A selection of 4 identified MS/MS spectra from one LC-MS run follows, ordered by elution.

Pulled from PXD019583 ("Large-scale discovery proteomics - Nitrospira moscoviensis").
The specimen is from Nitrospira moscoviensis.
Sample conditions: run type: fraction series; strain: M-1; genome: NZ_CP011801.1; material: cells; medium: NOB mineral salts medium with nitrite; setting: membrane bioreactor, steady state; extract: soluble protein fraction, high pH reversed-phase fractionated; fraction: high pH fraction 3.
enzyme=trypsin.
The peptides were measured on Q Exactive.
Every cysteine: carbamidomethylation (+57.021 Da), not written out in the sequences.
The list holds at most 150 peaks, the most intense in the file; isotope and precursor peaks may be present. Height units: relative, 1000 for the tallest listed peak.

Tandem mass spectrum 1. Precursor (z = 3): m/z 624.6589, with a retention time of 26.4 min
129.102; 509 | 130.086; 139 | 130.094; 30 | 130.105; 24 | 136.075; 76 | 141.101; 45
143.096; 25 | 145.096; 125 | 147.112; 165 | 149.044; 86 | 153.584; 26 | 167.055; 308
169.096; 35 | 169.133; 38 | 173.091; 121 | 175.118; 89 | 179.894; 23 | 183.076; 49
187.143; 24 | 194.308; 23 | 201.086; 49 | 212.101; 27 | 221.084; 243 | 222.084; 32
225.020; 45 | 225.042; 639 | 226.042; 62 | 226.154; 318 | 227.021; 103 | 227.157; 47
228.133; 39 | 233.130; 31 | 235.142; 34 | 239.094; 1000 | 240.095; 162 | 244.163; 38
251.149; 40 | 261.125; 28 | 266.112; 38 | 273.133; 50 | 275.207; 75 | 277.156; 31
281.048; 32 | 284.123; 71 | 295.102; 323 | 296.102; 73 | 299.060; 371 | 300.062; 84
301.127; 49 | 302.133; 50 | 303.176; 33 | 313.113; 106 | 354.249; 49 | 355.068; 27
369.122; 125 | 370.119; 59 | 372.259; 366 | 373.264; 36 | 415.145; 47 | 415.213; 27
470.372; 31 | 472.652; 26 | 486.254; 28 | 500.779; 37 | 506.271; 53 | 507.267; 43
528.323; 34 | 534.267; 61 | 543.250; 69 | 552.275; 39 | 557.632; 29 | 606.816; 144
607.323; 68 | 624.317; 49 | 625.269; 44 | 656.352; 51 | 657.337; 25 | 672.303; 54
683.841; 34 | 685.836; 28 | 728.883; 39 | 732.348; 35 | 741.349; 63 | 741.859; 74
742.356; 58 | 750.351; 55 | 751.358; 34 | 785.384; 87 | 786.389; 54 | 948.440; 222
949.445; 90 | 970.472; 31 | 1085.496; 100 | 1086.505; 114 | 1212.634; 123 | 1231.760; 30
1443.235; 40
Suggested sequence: EATLHYLTRPSDDPKK isolated at M+1
Certainty: 90%
Calculated monoisotopic mass: 1869.9585 Da
Protein: Uncharacterized protein (NITMOv2_3779, A0A0K2GGT6)
What each peak is:
147.112	y1
275.207	y2
372.259	y3
728.883	y12(2+)
557.632	y14(3+)
201.086	b2
302.133	b3
415.213	b4
552.275	b5
750.351	b13(2+)
129.102	y1-18
130.086	y1-17
354.249	y3-18
235.142	y4-18(2+)
183.076	b2-18
284.123	b3-18
534.267	b5-18
683.841	b12-18(2+)
741.349	b13-18(2+)
173.091	a2
136.075	imm. Y
130.105	y1-18 iso1
373.264	y3 iso1

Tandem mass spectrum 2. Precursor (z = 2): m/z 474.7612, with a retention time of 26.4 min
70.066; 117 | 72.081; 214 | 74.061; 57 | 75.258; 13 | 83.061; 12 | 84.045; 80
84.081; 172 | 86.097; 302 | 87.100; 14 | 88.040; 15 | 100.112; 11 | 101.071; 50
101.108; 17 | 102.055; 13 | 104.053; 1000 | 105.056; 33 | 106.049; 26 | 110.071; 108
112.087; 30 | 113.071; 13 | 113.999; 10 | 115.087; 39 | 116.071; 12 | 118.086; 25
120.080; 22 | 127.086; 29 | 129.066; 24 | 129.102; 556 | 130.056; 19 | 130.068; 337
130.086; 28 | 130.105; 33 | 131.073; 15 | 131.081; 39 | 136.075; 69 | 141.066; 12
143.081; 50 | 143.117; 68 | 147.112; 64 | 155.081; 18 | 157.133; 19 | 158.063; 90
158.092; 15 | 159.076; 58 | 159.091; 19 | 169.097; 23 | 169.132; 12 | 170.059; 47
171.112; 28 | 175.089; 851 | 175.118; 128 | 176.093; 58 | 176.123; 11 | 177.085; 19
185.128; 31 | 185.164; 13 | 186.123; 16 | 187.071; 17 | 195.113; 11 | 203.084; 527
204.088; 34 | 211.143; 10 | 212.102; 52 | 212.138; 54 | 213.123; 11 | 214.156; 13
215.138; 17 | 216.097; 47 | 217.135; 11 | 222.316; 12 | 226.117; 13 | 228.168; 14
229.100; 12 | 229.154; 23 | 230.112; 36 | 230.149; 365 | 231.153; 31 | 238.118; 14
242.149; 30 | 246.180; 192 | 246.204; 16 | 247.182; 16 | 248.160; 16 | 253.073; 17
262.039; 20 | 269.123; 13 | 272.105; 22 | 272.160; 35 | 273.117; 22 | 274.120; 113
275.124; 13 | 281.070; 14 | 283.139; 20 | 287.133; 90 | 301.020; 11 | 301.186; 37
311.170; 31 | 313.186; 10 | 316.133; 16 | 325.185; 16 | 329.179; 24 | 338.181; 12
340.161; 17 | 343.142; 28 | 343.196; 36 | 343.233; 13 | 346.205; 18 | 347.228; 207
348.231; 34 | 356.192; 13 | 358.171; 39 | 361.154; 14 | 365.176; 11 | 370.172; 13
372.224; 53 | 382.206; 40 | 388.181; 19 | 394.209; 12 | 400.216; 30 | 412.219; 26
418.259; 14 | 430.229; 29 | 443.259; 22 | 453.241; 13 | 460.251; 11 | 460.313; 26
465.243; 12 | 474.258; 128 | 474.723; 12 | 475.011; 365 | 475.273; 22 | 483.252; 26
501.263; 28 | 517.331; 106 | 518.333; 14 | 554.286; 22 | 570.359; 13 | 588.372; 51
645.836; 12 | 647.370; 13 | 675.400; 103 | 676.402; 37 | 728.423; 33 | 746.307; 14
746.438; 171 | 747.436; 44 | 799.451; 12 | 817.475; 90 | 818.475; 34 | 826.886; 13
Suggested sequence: MAASAGITKV
Certainty: 99%
Calculated monoisotopic mass: 947.5110 Da
Protein: HU, DNA-binding transcriptional regulator, beta subunit (hupB, A0A0K2G735)
What each peak is:
118.086	y1
246.180	y2
347.228	y3
460.313	y4
517.331	y5
588.372	y6
675.400	y7
746.438	y8
817.475	y9
203.084	b2
274.120	b3
361.154	b4
228.168	y2-18
229.154	y2-17
570.359	y6-18
728.423	y8-18
343.142	b4-18
175.089	a2
101.071	int(AG-28)
115.087	int(AA-28)
129.066	int(AG)
131.081	int(AS-28)
141.066	int(AS-18)
143.081	int(AA)
143.117	int(GI-28)
159.076	int(AS)
171.112	int(GI)
212.102	int(AAS-18)
212.138	int(TK-18)
215.138	int(IT)
216.097	int(SAG)
230.112	int(AAS)
230.149	int(TK)
242.149	int(AGI)
272.160	int(GIT)
287.133	int(ASAG)
329.179	int(SAGI)
343.196	int(AGIT)
343.233	int(ITK)
72.081	imm. V
74.061	imm. T
84.081	imm. K-17
86.097	imm. L/I
101.108	imm. K
104.053	imm. M
87.100	imm. L/I iso1
105.056	imm. M iso1
176.093	a2 iso1
204.088	b2 iso1
231.153	int(TK) iso1
247.182	y2 iso1
275.124	b3 iso1
348.231	y3 iso1
518.333	y5 iso1
676.402	y7 iso1
747.436	y8 iso1
818.475	y9 iso1

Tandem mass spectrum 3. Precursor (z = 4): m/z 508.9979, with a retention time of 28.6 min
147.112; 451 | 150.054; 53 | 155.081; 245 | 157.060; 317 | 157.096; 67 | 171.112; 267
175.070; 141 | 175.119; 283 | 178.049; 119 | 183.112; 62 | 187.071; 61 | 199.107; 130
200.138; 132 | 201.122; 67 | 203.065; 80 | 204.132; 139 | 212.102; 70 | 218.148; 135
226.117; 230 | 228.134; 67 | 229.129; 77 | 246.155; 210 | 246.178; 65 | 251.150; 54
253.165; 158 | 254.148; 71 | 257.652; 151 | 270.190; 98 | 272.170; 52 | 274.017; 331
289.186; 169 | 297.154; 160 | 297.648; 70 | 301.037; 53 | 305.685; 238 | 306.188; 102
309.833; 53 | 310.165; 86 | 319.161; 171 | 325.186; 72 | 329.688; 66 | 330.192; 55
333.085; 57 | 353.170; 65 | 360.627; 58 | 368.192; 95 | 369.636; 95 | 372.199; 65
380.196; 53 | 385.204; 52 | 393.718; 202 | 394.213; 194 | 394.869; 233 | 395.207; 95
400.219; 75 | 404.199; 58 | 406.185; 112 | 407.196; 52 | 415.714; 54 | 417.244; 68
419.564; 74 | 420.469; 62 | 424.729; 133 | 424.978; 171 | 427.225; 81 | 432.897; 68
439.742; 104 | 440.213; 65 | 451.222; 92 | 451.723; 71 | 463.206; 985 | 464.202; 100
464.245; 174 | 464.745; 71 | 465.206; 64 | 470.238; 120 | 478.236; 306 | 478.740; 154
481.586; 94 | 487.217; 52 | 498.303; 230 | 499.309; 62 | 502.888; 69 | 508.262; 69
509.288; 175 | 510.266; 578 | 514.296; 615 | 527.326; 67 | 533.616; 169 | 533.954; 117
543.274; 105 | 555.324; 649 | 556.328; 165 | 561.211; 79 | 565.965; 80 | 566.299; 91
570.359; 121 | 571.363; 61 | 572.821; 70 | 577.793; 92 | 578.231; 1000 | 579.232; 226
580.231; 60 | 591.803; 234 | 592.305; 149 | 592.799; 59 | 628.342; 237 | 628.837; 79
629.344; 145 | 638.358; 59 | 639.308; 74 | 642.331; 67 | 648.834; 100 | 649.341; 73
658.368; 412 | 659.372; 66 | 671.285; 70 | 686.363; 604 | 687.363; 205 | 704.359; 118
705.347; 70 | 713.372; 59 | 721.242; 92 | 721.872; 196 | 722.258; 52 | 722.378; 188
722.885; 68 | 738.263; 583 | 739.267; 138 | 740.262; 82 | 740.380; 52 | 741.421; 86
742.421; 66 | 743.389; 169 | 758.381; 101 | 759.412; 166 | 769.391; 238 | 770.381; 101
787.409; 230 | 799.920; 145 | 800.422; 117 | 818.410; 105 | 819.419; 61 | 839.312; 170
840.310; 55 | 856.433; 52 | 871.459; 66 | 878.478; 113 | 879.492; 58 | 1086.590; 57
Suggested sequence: VHVRLRVEGM(+15.99)TCDGCAR isolated at M+1
Certainty: 90%
Calculated monoisotopic mass: 2030.9561 Da
Protein: Mercuric reductase (merA, A0A0K2GIB4)
What each peak is:
175.119	y1
246.155	y2
406.185	y3
463.206	y4
578.231	y5
738.263	y6
369.636	y6(2+)
839.312	y7
229.129	y2-17
561.211	y5-17
721.242	y6-17
360.627	y6-18(2+)
333.085	int(CDG)
498.303	int(LRVE)
499.309	int(LRVE) iso1
579.232	y5 iso1
580.231	y5 iso2
739.267	y6 iso1
840.310	y7 iso1

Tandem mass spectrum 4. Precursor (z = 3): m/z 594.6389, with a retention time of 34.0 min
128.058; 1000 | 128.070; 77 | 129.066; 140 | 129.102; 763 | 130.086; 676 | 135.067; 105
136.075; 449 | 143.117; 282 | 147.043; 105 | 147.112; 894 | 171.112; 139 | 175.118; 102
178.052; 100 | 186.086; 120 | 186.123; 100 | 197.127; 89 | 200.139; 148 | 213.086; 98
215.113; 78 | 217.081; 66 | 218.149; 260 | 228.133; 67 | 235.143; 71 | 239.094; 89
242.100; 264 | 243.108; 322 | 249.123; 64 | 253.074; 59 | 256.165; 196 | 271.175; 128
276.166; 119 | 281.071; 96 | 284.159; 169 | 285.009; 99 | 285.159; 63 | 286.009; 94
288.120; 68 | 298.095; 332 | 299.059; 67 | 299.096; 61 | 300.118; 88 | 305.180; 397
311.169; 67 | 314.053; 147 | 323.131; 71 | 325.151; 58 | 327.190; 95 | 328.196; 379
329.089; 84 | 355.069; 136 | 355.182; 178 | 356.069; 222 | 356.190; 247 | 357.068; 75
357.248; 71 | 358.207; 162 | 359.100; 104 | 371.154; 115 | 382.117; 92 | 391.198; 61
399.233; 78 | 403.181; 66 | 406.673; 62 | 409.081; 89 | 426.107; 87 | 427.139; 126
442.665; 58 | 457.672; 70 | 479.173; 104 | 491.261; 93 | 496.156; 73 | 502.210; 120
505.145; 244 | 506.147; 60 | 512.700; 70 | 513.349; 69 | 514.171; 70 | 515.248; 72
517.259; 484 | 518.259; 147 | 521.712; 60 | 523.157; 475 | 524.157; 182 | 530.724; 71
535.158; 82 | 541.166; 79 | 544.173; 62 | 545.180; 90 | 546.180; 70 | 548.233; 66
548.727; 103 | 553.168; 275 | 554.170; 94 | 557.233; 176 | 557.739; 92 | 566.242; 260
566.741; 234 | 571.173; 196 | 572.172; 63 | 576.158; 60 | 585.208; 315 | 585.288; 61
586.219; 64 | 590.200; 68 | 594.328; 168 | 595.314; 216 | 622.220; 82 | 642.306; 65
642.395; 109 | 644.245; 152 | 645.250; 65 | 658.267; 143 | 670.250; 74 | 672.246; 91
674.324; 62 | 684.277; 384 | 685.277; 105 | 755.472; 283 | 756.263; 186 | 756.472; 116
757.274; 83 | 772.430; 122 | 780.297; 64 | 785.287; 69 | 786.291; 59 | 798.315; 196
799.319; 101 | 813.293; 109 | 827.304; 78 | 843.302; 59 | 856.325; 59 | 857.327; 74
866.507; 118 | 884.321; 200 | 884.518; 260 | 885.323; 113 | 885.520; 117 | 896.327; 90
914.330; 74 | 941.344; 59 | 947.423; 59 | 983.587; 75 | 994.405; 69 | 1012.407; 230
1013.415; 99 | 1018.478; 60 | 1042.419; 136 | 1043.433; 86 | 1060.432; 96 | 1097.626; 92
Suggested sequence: CHSEAVNVELERPLK isolated at M+1
Certainty: 98%
Calculated monoisotopic mass: 1779.8938 Da
Protein: Aspartate-semialdehyde dehydrogenase (asd, A0A0K2G9M1)
What each peak is:
147.112	y1
357.248	y3
513.349	y4
642.395	y5
755.472	y6
884.518	y7
983.587	y8
1097.626	y9
298.095	b2
514.171	b4
585.208	b5
684.277	b6
798.315	b7
129.102	y1-18
130.086	y1-17
866.507	y7-18
496.156	b4-18
780.297	b7-18
288.120	int(SEA)
399.233	int(LER)
299.096	b2 iso1
685.277	b6 iso1
756.472	y6 iso1
799.319	b7 iso1
885.520	y7 iso1